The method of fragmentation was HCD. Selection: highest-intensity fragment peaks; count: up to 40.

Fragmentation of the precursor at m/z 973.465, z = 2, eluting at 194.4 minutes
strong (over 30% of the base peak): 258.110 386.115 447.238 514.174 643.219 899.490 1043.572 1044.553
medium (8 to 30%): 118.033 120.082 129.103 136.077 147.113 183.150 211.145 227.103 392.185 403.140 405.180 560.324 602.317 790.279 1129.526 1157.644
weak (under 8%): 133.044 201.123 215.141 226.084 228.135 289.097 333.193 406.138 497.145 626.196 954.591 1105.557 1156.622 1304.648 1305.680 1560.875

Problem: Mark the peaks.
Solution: y1 +K at 147.113, y2 +W at 333.193, y3 +N at 447.238, y4 +I at 560.324, y7 +PEL at 899.490, y9 +GS at 1043.572, y10 +L at 1156.622, b2 +[-17.0265]-QN at 226.084, b3 +C[+57.0215] at 386.115, b4 +Q at 514.174, b5 +E at 643.219, b6 +F at 790.279, y1-H2O at 129.103, b4-NH3 at 497.145, b5-NH3 at 626.196, int PE at 227.103, int IN at 228.135, int QE at 258.110, int C[+57.0215]Q at 289.097, int NC[+57.0215]Q at 403.140, int QEF at 405.180, imm. F at 120.082, imm. C(cam) at 133.044

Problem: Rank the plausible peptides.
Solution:
* [-17.0265]-QNC[+57.0215]QEFLGSPELINWK [almost certain, 99%]

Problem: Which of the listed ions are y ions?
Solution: y1, y2, y3, y4, y7, y9 and y10.

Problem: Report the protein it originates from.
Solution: Glycine N-acyltransferase (GLYAT, Q6IB77), residues 84 to 99.

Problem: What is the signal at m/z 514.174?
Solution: The signal at m/z 514.174 corresponds to b4, namely the first 4 residues (QNCQ), charge 1+.

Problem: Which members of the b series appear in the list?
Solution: b2, b3, b4, b5 and b6.